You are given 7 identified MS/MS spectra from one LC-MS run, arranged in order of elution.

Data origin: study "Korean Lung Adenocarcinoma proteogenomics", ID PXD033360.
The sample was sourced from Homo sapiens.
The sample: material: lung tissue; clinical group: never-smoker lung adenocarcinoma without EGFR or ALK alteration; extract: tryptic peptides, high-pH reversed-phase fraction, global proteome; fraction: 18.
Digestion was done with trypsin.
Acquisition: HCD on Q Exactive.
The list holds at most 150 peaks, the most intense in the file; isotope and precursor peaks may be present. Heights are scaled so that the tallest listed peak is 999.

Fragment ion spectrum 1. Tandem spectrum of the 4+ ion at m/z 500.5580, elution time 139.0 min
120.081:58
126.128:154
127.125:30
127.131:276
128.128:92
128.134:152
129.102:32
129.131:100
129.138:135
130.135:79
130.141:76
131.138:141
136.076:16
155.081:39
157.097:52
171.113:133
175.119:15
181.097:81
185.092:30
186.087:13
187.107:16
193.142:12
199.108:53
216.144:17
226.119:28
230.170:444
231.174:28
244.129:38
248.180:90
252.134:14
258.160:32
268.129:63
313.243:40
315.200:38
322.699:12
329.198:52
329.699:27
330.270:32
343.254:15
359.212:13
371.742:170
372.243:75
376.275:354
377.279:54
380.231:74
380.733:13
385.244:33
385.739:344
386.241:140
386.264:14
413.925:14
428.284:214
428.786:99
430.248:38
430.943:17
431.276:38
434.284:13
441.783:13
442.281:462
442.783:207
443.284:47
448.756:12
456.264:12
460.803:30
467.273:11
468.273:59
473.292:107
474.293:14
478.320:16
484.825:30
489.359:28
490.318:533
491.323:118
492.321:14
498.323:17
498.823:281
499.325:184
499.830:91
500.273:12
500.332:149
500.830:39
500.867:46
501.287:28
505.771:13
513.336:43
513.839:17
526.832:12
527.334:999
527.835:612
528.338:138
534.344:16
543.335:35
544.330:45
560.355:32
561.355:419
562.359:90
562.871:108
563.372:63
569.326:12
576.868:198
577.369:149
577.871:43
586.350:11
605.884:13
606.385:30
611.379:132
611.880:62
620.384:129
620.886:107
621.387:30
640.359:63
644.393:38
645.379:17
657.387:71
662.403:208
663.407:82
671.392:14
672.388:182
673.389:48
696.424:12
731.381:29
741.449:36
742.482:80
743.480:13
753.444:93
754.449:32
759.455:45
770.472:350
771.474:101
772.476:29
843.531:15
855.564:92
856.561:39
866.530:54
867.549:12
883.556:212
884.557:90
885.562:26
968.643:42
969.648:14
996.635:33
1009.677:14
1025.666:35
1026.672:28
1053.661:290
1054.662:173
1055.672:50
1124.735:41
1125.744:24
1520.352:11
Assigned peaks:
376.275: y1
490.318: y2
561.355: y3
662.403: y4
759.455: y5
380.231: y5^2+
258.160: b2^2+
586.350: b3
657.387: b4
329.198: b4^2+
770.472: b5
385.739: b5^2+
883.556: b6
442.281: b6^2+
996.635: b7
498.823: b7^2+
1053.661: b8
527.334: b8^2+
576.868: b9^2+
620.384: b10^2+
473.292: y2-NH3
544.330: y3-NH3
644.393: y4-H2O
645.379: y4-NH3
322.699: y4-H2O^2+
741.449: y5-H2O
569.326: b3-NH3
640.359: b4-NH3
753.444: b5-NH3
866.530: b6-NH3
611.379: b10-H2O^2+
855.564: a6
968.643: a7
1025.666: a8
129.102: int(GV-CO)
157.097: int(GV)
171.113: int(LG)
181.097: int(PT-H2O)
185.092: int(SP)
186.087: int(AN)
187.107: int(VS)
199.108: int(PT)
226.119: int(GVS-H2O)
244.129: int(GVS)
230.170: intact tag
126.128: reporter ion
127.125: reporter ion
127.131: reporter ion
128.128: reporter ion
128.134: reporter ion
129.131: reporter ion
129.138: reporter ion
130.135: reporter ion
130.141: reporter ion
131.138: reporter ion
231.174: intact tag isotope
329.699: b4^2+ isotope
377.279: y1 isotope
380.733: y5^2+ isotope
386.241: b5^2+ isotope
442.783: b6^2+ isotope
443.284: b6^2+ 2nd isotope
474.293: y2-NH3 isotope
491.323: y2 isotope
492.321: y2 2nd isotope
499.325: b7^2+ isotope
499.830: b7^2+ 2nd isotope
527.835: b8^2+ isotope
528.338: b8^2+ 2nd isotope
562.359: y3 isotope
577.369: b9^2+ isotope
577.871: b9^2+ 2nd isotope
611.880: b10-H2O^2+ isotope
620.886: b10^2+ isotope
621.387: b10^2+ 2nd isotope
663.407: y4 isotope
754.449: b5-NH3 isotope
771.474: b5 isotope
772.476: b5 2nd isotope
856.561: a6 isotope
884.557: b6 isotope
885.562: b6 2nd isotope
969.648: a7 isotope
1026.672: a8 isotope
1054.662: b8 isotope
1055.672: b8 2nd isotope
Match: [+229.1629]-REAALILGVSPTANK[+229.1629] selected as M+1
Match confidence: high

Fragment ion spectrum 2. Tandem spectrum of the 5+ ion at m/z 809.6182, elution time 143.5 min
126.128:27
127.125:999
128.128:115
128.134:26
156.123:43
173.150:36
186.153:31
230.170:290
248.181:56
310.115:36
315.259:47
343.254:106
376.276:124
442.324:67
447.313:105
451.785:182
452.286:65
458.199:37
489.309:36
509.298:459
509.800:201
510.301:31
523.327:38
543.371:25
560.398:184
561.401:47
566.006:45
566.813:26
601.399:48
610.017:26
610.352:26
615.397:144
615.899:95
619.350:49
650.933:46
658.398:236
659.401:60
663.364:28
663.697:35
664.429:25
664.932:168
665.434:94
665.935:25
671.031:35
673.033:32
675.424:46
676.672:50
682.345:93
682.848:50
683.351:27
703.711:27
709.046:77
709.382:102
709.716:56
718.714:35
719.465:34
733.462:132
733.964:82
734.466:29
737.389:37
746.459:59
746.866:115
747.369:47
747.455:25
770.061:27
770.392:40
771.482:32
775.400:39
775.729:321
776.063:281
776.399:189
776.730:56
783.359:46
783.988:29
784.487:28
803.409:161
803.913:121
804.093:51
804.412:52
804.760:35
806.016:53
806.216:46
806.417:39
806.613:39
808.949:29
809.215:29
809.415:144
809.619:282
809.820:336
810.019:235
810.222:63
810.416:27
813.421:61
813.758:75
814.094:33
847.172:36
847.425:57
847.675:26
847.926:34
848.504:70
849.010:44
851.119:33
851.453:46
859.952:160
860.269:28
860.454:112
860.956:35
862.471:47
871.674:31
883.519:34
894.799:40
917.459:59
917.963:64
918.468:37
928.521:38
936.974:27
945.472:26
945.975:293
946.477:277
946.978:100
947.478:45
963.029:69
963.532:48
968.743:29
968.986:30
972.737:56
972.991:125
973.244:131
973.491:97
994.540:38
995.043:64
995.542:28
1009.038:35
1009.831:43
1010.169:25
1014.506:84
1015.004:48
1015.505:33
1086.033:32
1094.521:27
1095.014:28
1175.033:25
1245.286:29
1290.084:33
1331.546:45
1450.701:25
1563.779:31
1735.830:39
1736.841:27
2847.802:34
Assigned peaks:
376.276: y1
447.313: y2
560.398: y3
675.424: y4
746.459: y5
451.785: y6^2+
509.298: y7^2+
566.813: y8^2+
682.345: y10^2+
746.866: y11^2+
803.409: y12^2+
859.952: y13^2+
917.459: y14^2+
945.975: y15^2+
1014.506: y16^2+
676.672: y16^3+
1094.521: y17^2+
783.359: y18^3+
343.254: b1
442.324: b2
543.371: b3
658.398: b4
771.482: b5
615.397: b7^2+
664.932: b8^2+
733.462: b9^2+
489.309: b9^3+
783.988: b10^2+
848.504: b11^2+
566.006: b11^3+
928.521: b12^2+
619.350: b12^3+
737.389: b15^3+
775.729: b16^3+
813.421: b17^3+
851.119: b18^3+
936.974: y15-H2O^2+
315.259: a1
806.016: precursor-NH3^5+
809.415: precursor^5+
310.115: int(HGD)
458.199: int(ADDR)
230.170: intact tag
126.128: reporter ion
127.125: reporter ion
128.128: reporter ion
128.134: reporter ion
452.286: y6^2+ isotope
509.800: y7^2+ isotope
510.301: y7^2+ 2nd isotope
561.401: y3 isotope
615.899: b7^2+ isotope
659.401: b4 isotope
665.434: b8^2+ isotope
665.935: b8^2+ 2nd isotope
682.848: y10^2+ isotope
683.351: y10^2+ 2nd isotope
733.964: b9^2+ isotope
734.466: b9^2+ 2nd isotope
747.369: y11^2+ isotope
776.063: b16^3+ isotope
776.399: b16^3+ 2nd isotope
776.730: b16^3+ 3rd isotope
784.487: b10^2+ isotope
803.913: y12^2+ isotope
804.412: y12^2+ 2nd isotope
806.216: precursor-NH3^5+ isotope
806.417: precursor-NH3^5+ 2nd isotope
806.613: precursor-NH3^5+ 3rd isotope
809.619: precursor^5+ isotope
809.820: precursor^5+ 2nd isotope
810.019: precursor^5+ 3rd isotope
813.758: b17^3+ isotope
814.094: b17^3+ 2nd isotope
849.010: b11^2+ isotope
851.453: b18^3+ isotope
860.454: y13^2+ isotope
860.956: y13^2+ 2nd isotope
917.963: y14^2+ isotope
918.468: y14^2+ 2nd isotope
946.477: y15^2+ isotope
946.978: y15^2+ 2nd isotope
947.478: y15^2+ 3rd isotope
1015.004: y16^2+ isotope
1015.505: y16^2+ 2nd isotope
1095.014: y17^2+ isotope
Match: [+229.1629]-LVTDLTK[+229.1629]VHTEC[+57.0215]C[+57.0215]HGDLLEC[+57.0215]ADDRADLAK[+229.1629] selected as M+1
Match confidence: high

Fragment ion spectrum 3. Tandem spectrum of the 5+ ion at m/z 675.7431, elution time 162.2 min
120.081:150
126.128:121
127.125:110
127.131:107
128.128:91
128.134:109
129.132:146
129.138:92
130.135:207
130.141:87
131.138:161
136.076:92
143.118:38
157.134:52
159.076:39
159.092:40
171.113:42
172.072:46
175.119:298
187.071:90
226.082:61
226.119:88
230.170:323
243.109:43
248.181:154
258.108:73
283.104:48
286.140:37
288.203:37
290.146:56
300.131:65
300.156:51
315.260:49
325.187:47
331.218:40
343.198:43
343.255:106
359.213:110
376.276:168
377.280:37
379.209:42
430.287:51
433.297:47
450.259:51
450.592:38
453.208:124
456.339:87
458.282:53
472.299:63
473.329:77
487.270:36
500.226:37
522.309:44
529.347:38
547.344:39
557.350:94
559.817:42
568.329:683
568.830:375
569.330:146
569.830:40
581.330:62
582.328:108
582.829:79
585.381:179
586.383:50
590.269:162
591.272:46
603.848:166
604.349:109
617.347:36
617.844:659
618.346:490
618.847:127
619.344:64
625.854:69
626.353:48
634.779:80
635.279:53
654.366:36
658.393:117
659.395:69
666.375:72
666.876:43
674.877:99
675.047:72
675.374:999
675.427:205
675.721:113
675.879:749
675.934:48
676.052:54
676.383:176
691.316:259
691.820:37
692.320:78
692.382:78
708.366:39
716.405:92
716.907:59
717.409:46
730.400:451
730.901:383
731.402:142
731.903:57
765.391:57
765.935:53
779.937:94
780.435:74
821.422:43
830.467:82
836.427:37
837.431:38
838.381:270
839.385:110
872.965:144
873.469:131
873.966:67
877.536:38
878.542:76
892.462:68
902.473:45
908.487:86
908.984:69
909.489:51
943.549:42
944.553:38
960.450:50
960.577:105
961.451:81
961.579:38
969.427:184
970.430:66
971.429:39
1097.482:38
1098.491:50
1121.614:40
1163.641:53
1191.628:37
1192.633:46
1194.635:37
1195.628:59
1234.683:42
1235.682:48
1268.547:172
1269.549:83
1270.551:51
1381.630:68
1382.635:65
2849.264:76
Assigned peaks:
175.119: y1
290.146: y2
453.208: y3
590.269: y4
691.316: y5
838.381: y6
969.427: y7
1097.482: y8
1268.547: y10
634.779: y10^2+
1381.630: y11
343.255: b1
456.339: b2
585.381: b3
830.467: b5
943.549: b6
1163.641: b8-CH4SO
1234.683: b9-CH4SO
315.260: a1
258.108: int(ADA)
286.140: int(VAD)
300.131: int(GNQ)
300.156: int(DAI)
325.187: int(PQV)
120.081: imm. F
136.076: imm. Y
230.170: intact tag
126.128: reporter ion
127.125: reporter ion
127.131: reporter ion
128.128: reporter ion
128.134: reporter ion
129.132: reporter ion
129.138: reporter ion
130.135: reporter ion
130.141: reporter ion
131.138: reporter ion
586.383: b3 isotope
591.272: y4 isotope
635.279: y10^2+ isotope
692.320: y5 isotope
839.385: y6 isotope
944.553: b6 isotope
970.430: y7 isotope
971.429: y7 2nd isotope
1098.491: y8 isotope
1235.682: b9-CH4SO isotope
1269.549: y10 isotope
1270.551: y10 2nd isotope
1382.635: y11 isotope
Match: [+229.1629]-LLEMNLM[+15.9949]HAPQVADAILGNQMFTHYDR selected as M+1
Match confidence: fairly high
Alternatives: [+229.1629]-LLEMNLMHAP[+15.9949]QVADAILGNQMFTHYDR selected as M+1 [very low]
The fragments leave the site open.

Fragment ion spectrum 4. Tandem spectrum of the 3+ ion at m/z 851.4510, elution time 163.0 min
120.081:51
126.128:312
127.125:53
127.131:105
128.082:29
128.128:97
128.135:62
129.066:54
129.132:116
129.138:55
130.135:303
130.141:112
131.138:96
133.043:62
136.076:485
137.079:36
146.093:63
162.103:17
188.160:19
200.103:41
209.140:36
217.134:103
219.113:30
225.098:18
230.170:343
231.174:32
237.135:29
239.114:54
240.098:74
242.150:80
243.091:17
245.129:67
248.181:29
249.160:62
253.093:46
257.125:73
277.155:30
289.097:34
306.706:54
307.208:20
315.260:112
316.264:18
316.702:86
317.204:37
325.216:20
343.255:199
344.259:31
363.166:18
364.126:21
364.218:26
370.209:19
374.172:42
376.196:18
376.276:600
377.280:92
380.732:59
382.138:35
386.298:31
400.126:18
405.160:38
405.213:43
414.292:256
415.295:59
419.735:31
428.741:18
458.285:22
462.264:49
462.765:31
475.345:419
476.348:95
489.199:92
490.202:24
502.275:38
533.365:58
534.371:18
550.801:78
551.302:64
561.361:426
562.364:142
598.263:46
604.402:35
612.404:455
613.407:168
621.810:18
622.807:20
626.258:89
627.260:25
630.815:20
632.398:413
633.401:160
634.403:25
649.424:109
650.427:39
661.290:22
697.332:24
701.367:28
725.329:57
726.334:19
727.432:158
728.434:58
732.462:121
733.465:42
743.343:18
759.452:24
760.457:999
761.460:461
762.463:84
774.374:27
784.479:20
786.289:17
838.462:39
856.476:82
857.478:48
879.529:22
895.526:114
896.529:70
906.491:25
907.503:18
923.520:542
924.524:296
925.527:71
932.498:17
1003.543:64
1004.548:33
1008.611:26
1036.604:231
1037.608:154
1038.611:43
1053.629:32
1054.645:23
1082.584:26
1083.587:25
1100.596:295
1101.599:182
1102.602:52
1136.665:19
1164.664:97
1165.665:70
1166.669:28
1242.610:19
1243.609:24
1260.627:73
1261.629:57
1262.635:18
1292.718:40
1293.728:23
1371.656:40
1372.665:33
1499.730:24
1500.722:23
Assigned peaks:
376.276: y1
475.345: y2
612.404: y3
306.706: y3^2+
727.432: y4
364.218: y4^2+
856.476: y5
428.741: y5^2+
1003.543: y6
502.275: y6^2+
1100.596: y7
550.801: y7^2+
1260.627: y8
630.815: y8^2+
343.255: b1
414.292: b2
561.361: b3
632.398: b4
760.457: b5
923.520: b6
1036.604: b7
1164.664: b8
1292.718: b9
838.462: y5-H2O
419.735: y5-H2O^2+
1082.584: y7-H2O
1242.610: y8-H2O
1243.609: y8-NH3
621.810: y8-H2O^2+
1371.656: y9-NH3
1499.730: y10-NH3
906.491: b6-NH3
315.260: a1
386.298: a2
533.365: a3
604.402: a4
732.462: a5
895.526: a6
1008.611: a7
1136.665: a8
200.103: int(AQ)
209.140: int(HV-CO)
217.134: int(PF-CO)
219.113: int(AF)
225.098: int(DH-CO)
237.135: int(HV)
242.150: int(LQ)
245.129: int(PF)
249.160: int(YL-CO)
253.093: int(DH)
257.125: int(QQ)
277.155: int(YL)
289.097: int(QC[+57.0215])
363.166: int(AQY)
364.126: int(EDH-H2O)
370.209: int(LQQ)
374.172: int(PFE)
382.138: int(EDH)
405.160: int(C[+57.0215]PF)
405.213: int(QYL)
489.199: int(PFED)
626.258: int(PFEDH)
725.329: int(PFEDHV)
120.081: imm. F
133.043: imm. C(cam)
136.076: imm. Y
230.170: intact tag
126.128: reporter ion
127.125: reporter ion
127.131: reporter ion
128.128: reporter ion
128.135: reporter ion
129.132: reporter ion
129.138: reporter ion
130.135: reporter ion
130.141: reporter ion
131.138: reporter ion
137.079: imm. Y isotope
231.174: intact tag isotope
307.208: y3^2+ isotope
316.264: a1 isotope
344.259: b1 isotope
377.280: y1 isotope
415.295: b2 isotope
476.348: y2 isotope
490.202: int(PFED) isotope
534.371: a3 isotope
551.302: y7^2+ isotope
562.364: b3 isotope
613.407: y3 isotope
627.260: int(PFEDH) isotope
633.401: b4 isotope
634.403: b4 2nd isotope
726.334: int(PFEDHV) isotope
728.434: y4 isotope
733.465: a5 isotope
761.460: b5 isotope
762.463: b5 2nd isotope
857.478: y5 isotope
896.529: a6 isotope
907.503: b6-NH3 isotope
924.524: b6 isotope
925.527: b6 2nd isotope
1004.548: y6 isotope
1037.608: b7 isotope
1038.611: b7 2nd isotope
1083.587: y7-H2O isotope
1101.599: y7 isotope
1102.602: y7 2nd isotope
1165.665: b8 isotope
1166.669: b8 2nd isotope
1261.629: y8 isotope
1262.635: y8 2nd isotope
1293.728: b9 isotope
1372.665: y9-NH3 isotope
1500.722: y10-NH3 isotope
Match: [+229.1629]-IAFAQYLQQC[+57.0215]PFEDHVK[+229.1629]
Match confidence: high

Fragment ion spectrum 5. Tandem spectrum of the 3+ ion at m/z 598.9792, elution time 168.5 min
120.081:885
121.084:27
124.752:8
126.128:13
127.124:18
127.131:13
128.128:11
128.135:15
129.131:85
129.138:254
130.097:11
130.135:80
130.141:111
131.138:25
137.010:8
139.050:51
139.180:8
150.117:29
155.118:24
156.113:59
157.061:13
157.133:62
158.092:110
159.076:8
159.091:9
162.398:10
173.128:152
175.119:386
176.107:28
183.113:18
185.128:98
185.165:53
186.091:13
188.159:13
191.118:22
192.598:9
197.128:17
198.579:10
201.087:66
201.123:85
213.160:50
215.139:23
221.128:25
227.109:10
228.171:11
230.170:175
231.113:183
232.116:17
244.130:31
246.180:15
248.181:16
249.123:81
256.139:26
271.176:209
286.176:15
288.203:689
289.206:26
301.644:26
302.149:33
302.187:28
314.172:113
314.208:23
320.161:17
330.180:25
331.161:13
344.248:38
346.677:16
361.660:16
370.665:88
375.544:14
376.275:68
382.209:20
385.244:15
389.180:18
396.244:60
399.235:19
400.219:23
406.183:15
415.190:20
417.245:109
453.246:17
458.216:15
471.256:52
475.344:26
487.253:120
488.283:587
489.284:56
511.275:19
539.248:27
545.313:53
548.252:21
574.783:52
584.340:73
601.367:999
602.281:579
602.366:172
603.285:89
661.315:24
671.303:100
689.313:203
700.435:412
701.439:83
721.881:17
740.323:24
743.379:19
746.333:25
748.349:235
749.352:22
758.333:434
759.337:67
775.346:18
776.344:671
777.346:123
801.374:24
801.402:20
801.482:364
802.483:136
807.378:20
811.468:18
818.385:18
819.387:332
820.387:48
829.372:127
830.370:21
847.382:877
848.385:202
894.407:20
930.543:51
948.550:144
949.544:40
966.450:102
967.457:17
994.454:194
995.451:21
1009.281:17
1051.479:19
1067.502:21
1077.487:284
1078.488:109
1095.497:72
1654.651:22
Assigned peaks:
175.119: y1
288.203: y2
417.245: y3
488.283: y4
601.367: y5
700.435: y6
801.482: y7
948.550: y8
487.253: b2
602.281: b3
689.313: b4
776.344: b5
847.382: b6
994.454: b7
1095.497: b8
158.092: y1-NH3
271.176: y2-NH3
399.235: y3-H2O
400.219: y3-NH3
471.256: y4-NH3
584.340: y5-NH3
930.543: y8-H2O
671.303: b4-H2O
758.333: b5-H2O
829.372: b6-H2O
1077.487: b8-H2O
661.315: a4
748.349: a5
819.387: a6
966.450: a7
1067.502: a8
157.133: int(LA-CO)
159.076: int(SA)
173.128: int(TV-CO)
183.113: int(TV-H2O)
185.128: int(LA)
185.165: int(VL-CO)
201.087: int(AE)
201.123: int(TV)
213.160: int(VL)
221.128: int(FT-CO)
231.113: int(FT-H2O)
249.123: int(FT)
302.149: int(AFT-H2O)
314.172: int(LAE)
314.208: int(TVL)
320.161: int(AFT)
385.244: int(TVLA)
120.081: imm. F
230.170: intact tag
126.128: reporter ion
127.124: reporter ion
127.131: reporter ion
128.128: reporter ion
128.135: reporter ion
129.131: reporter ion
129.138: reporter ion
130.135: reporter ion
130.141: reporter ion
131.138: reporter ion
121.084: imm. F isotope
232.116: int(FT-H2O) isotope
289.206: y2 isotope
489.284: y4 isotope
602.366: y5 isotope
603.285: b3 isotope
701.439: y6 isotope
749.352: a5 isotope
759.337: b5-H2O isotope
777.346: b5 isotope
802.483: y7 isotope
820.387: a6 isotope
830.370: b6-H2O isotope
848.385: b6 isotope
967.457: a7 isotope
995.451: b7 isotope
1078.488: b8-H2O isotope
Match: [+229.1629]-PC[+57.0215]DSSAFTVLAELR
Match confidence: high

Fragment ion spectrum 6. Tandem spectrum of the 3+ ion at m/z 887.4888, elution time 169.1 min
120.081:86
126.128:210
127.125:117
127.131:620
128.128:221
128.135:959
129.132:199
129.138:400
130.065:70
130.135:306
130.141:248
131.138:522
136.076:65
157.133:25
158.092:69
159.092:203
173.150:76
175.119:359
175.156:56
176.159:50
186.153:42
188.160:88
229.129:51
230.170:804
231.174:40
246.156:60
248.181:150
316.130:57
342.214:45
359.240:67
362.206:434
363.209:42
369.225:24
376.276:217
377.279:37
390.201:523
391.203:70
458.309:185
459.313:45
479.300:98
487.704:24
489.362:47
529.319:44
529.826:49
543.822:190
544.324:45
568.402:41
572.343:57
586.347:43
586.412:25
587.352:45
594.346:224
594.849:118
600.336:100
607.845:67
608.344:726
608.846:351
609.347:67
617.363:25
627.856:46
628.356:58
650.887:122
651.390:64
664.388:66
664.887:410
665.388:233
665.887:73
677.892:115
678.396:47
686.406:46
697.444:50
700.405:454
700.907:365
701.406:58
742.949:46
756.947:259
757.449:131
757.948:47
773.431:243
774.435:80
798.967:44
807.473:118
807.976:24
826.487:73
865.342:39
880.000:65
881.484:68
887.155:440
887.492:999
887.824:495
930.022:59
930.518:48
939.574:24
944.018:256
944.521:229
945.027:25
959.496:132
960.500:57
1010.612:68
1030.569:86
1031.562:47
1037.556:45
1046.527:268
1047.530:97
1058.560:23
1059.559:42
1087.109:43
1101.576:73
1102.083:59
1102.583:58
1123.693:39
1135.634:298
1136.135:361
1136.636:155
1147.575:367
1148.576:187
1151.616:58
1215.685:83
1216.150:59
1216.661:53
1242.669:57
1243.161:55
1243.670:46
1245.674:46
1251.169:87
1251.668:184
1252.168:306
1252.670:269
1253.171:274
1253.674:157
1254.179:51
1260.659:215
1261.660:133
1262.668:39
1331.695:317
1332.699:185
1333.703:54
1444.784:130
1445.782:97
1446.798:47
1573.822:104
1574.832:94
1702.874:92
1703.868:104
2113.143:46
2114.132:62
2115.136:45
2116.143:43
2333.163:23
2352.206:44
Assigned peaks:
175.119: y1
246.156: y2
359.240: y3
458.309: y4
587.352: y5
773.431: y6
959.496: y8
1046.527: y9
1147.575: y10
1260.659: y11
1331.695: y12
1444.784: y13
1573.822: y14
1702.874: y15
1030.569: y16^2+
1087.109: y17^2+
1135.634: y18^2+
390.201: b1
600.336: b3
479.300: b4^2+
543.822: b5^2+
1215.685: b6
608.344: b6^2+
664.887: b7^2+
700.405: b8^2+
756.947: b9^2+
807.473: b10^2+
944.018: b13^2+
1101.576: b15^2+
158.092: y1-NH3
229.129: y2-NH3
342.214: y3-NH3
362.206: a1
572.343: a3
881.484: precursor-NH3^3+
887.155: precursor^3+
316.130: int(EW)
568.402: int(PIK[+229.1629])
697.444: int(PIK[+229.1629]E)
826.487: int(PIK[+229.1629]EE)
939.574: int(PIK[+229.1629]EEI)
159.092: imm. W
230.170: intact tag
126.128: reporter ion
127.125: reporter ion
127.131: reporter ion
128.128: reporter ion
128.135: reporter ion
129.132: reporter ion
129.138: reporter ion
130.135: reporter ion
130.141: reporter ion
131.138: reporter ion
231.174: intact tag isotope
363.209: a1 isotope
391.203: b1 isotope
459.313: y4 isotope
544.324: b5^2+ isotope
608.846: b6^2+ isotope
609.347: b6^2+ 2nd isotope
665.388: b7^2+ isotope
665.887: b7^2+ 2nd isotope
700.907: b8^2+ isotope
701.406: b8^2+ 2nd isotope
757.449: b9^2+ isotope
757.948: b9^2+ 2nd isotope
774.435: y6 isotope
807.976: b10^2+ isotope
887.492: precursor^3+ isotope
887.824: precursor^3+ 2nd isotope
944.521: b13^2+ isotope
945.027: b13^2+ 2nd isotope
960.500: y8 isotope
1047.530: y9 isotope
1102.083: b15^2+ isotope
1102.583: b15^2+ 2nd isotope
1136.135: y18^2+ isotope
1136.636: y18^2+ 2nd isotope
1148.576: y10 isotope
1261.660: y11 isotope
1262.668: y11 2nd isotope
1332.699: y12 isotope
1333.703: y12 2nd isotope
1445.782: y13 isotope
1446.798: y13 2nd isotope
1574.832: y14 isotope
1703.868: y15 isotope
Match: [+229.1629]-C[+57.0215]PIK[+229.1629]EEIALTSGEWEVLAR selected as M+1
Match confidence: high

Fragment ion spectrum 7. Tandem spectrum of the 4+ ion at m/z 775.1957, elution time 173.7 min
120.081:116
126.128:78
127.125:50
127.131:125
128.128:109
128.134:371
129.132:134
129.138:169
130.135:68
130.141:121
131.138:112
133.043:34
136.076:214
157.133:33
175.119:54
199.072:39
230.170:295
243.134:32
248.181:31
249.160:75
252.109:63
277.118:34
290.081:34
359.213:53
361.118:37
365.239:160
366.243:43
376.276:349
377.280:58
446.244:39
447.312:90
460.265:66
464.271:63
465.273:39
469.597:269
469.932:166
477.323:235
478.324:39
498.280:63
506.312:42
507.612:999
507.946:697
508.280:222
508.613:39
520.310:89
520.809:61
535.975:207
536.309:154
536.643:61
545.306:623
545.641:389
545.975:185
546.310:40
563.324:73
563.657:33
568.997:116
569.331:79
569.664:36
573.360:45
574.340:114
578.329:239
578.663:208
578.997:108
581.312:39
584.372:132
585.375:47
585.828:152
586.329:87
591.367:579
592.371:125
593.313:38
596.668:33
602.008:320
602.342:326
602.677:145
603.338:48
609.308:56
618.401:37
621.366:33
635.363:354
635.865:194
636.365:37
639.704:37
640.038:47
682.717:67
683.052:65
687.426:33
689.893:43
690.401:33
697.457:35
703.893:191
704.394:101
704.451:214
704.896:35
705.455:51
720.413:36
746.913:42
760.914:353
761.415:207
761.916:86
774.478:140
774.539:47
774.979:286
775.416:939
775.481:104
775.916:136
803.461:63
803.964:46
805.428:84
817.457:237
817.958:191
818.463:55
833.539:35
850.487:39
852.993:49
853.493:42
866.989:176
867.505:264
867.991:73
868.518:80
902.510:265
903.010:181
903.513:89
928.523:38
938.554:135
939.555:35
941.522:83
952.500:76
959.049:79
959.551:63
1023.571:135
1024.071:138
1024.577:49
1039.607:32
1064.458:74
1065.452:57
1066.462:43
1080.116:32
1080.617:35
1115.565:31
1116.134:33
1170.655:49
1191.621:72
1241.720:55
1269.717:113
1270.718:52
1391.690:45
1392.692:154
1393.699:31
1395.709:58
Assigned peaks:
376.276: y1
477.323: y2
591.367: y3
704.451: y4
938.554: y6
1039.607: b7
520.310: b7^2+
1170.655: b8
585.828: b8^2+
1269.717: b9
635.363: b9^2+
703.893: b10^2+
469.597: b10^3+
760.914: b11^2+
507.612: b11^3+
817.457: b12^2+
545.306: b12^3+
866.989: b13^2+
578.329: b13^3+
902.510: b14^2+
602.008: b14^3+
959.049: b15^2+
639.704: b15^3+
1023.571: b16^2+
682.717: b16^3+
1080.116: b17^2+
720.413: b17^3+
573.360: y3-H2O
574.340: y3-NH3
687.426: y4-NH3
850.487: y5-NH3
1241.720: a9
243.134: int(IE)
252.109: int(HN)
136.076: imm. Y
230.170: intact tag
126.128: reporter ion
127.125: reporter ion
127.131: reporter ion
128.128: reporter ion
128.134: reporter ion
129.132: reporter ion
129.138: reporter ion
130.135: reporter ion
130.141: reporter ion
131.138: reporter ion
377.280: y1 isotope
469.932: b10^3+ isotope
478.324: y2 isotope
507.946: b11^3+ isotope
508.280: b11^3+ 2nd isotope
508.613: b11^3+ 3rd isotope
520.809: b7^2+ isotope
545.641: b12^3+ isotope
545.975: b12^3+ 2nd isotope
546.310: b12^3+ 3rd isotope
578.663: b13^3+ isotope
578.997: b13^3+ 2nd isotope
586.329: b8^2+ isotope
592.371: y3 isotope
602.342: b14^3+ isotope
602.677: b14^3+ 2nd isotope
635.865: b9^2+ isotope
636.365: b9^2+ 2nd isotope
640.038: b15^3+ isotope
683.052: b16^3+ isotope
704.394: b10^2+ isotope
704.896: b10^2+ 2nd isotope
705.455: y4 isotope
761.415: b11^2+ isotope
761.916: b11^2+ 2nd isotope
817.958: b12^2+ isotope
818.463: b12^2+ 2nd isotope
903.010: b14^2+ isotope
903.513: b14^2+ 2nd isotope
939.555: y6 isotope
959.551: b15^2+ isotope
1024.071: b16^2+ isotope
1024.577: b16^2+ 2nd isotope
1080.617: b17^2+ isotope
1270.718: b9 isotope
Match: [+229.1629]-RLPVTNEMVHNLVAIELAYINTK[+229.1629] selected as M+1
Match confidence: high